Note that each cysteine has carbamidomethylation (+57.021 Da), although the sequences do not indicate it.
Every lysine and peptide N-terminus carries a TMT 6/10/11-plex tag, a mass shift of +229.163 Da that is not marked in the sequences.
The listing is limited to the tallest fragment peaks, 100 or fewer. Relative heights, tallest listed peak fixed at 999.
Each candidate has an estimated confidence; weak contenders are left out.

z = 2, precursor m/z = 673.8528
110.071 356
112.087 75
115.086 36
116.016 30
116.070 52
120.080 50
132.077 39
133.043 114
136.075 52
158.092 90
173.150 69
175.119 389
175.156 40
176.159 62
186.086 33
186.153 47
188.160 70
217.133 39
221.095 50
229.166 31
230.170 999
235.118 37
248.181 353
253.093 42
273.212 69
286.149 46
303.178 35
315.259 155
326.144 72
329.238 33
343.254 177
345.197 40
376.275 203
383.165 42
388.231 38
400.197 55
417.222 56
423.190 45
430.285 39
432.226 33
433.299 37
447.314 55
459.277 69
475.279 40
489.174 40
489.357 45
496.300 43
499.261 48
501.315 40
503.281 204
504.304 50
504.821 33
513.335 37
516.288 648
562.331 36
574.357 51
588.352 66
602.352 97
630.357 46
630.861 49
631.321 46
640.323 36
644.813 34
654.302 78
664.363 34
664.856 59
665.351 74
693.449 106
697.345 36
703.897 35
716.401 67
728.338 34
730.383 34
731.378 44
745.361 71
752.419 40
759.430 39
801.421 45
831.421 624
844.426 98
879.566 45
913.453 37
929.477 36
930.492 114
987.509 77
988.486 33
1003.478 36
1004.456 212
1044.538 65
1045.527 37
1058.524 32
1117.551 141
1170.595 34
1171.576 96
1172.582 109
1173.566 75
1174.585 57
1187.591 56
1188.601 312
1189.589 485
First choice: LCVNDVGGQR - 99%
Formula: C52[13C]4H96N17[15N]O18S
Mass error: -4.8 ppm
Matched intensity: 51%
Bonds covered: 9 of 9
Protein match: Semaphorin-3E (SEMA3E, O15041)
Location: 269-278
Species: Homo sapiens
Measured neutral mass: 1345.691 Da
Peak identities: {"112.087": "R-NH3 immonium", "133.043": "C(cam) immonium", "158.092": "y1-NH3+", "175.119": "y1+", "230.170": "cleaved tag", "286.149": "y2-NH3+", "303.178": "y2+", "315.259": "a1+", "343.254": "b1+", "400.197": "y4-NH3+", "417.222": "y4+", "489.174": "internal-CVND", "499.261": "y5-NH3+", "503.281": "b2+", "516.288": "y5+", "574.357": "a3+", "602.352": "b3+", "631.321": "y6+", "664.856": "precursor-H2O++", "665.351": "precursor-NH3++", "716.401": "b4+", "728.338": "y7-NH3+", "745.361": "y7+", "831.421": "b5+", "844.426": "y8+", "913.453": "b6-NH3+", "930.492": "b6+", "987.509": "b7+", "1004.456": "y9+", "1044.538": "b8+", "1172.582": "b9+"}

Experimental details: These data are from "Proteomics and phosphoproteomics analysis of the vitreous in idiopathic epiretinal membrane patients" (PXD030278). This one is from Homo sapiens. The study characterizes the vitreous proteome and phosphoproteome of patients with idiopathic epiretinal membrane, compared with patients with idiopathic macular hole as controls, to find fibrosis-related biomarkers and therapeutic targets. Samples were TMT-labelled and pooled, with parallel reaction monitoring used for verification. Sample conditions: material: vitreous humor. Peptides were generated by digestion with trypsin. For these measurements the instrument was Orbitrap Exploris 480 and fragmentation was done by HCD.